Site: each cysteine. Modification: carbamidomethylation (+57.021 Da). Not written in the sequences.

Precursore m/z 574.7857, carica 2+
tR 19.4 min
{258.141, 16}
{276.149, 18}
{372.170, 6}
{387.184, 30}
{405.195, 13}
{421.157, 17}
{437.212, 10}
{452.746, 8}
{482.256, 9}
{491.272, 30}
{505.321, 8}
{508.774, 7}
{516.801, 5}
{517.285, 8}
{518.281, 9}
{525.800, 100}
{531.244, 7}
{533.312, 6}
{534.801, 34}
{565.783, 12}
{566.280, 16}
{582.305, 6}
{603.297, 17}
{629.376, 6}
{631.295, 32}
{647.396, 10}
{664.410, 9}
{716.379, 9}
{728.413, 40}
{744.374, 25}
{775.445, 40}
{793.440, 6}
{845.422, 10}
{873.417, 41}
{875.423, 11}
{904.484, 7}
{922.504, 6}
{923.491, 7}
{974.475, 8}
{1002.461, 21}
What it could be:
1. PRS[Phospho]PILEEK (near certain)
Mods: phosphorylation on S3
Calculated monoisotopic mass: 1147.5638 Da
Error: -6.1 ppm
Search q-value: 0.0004
Taxon: Homo sapiens
Stretches of unproven order: P1-S3, P4-I5
Peaks accounted for:
- y3, 405.195
- y4, 518.281
- y6, 728.413
- b3, 421.157
- b5, 631.295
- b6, 744.374
- b7, 873.417
- b7²⁺, 437.212
- b8, 1002.461
- y2-H2O, 258.141
- y3-H2O, 387.184
- b5-H3PO4, 533.312
- b7-H3PO4, 775.445
- b8-H3PO4, 904.484
- b8-H3PO4²⁺, 452.746
- a5, 603.297
- a6, 716.379
- a7, 845.422
- parent-H3PO4²⁺, 525.800
- parent-H2O²⁺, 565.783
- parent-H2O²⁺ M+1, 566.280

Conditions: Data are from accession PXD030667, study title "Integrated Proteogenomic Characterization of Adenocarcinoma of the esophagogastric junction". Species sampled: Homo sapiens. Protein cleavage by trypsin. Analysis was carried out on autoflex.